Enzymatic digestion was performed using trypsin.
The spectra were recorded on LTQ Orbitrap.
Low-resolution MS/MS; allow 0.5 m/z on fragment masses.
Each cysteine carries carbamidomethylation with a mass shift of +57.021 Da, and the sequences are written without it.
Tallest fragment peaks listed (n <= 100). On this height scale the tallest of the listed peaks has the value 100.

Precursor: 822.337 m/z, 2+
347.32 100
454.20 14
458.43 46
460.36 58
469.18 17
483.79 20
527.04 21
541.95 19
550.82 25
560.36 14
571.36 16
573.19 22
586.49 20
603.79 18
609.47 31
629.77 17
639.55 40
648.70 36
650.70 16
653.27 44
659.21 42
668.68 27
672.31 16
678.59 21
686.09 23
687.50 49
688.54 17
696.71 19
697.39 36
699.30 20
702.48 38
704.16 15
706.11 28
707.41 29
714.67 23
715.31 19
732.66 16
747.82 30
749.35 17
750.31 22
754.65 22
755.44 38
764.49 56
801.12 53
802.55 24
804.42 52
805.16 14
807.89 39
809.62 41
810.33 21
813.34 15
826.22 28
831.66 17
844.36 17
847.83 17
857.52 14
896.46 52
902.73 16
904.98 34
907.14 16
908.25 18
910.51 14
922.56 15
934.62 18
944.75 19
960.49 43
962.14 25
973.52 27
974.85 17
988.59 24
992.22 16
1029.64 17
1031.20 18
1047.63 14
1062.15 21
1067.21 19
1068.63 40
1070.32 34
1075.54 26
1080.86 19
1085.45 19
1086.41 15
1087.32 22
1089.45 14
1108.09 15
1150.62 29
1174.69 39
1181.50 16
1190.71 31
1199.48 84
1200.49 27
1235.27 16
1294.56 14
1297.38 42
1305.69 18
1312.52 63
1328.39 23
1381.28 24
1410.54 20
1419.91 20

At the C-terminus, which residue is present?
Lysine, K.

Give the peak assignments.
347.32: y3 +LSK
460.36: y4 +I
702.48: y6 +EL
831.66: y7 +E
960.49: y8 +E
1075.54: y9 +D
1190.71: y10 +D
1305.69: y11 +D
653.27: y11 2+
454.20: b5
1297.38: b12
1410.54: b13 +L
715.31: b8-H3PO4
844.36: b9-H3PO4
1199.48: b12-H3PO4
1312.52: b13-H3PO4
1200.49: b12-H3PO4 isotope

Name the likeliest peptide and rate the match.
GGGS[+79.9663]DDDEEELILSK
Est. probability: 99%
Other candidates: nothing close

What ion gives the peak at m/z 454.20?
m/z 454.20 is assigned as b5, that is, the first 5 residues (GGGSD), charge 1+.

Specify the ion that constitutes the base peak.
The identity of the m/z 347.32 peak is y3: the last 3 residues (LSK), charge 1+.

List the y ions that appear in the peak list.
y3, y4, y6, y7, y8, y9, y10 and y11.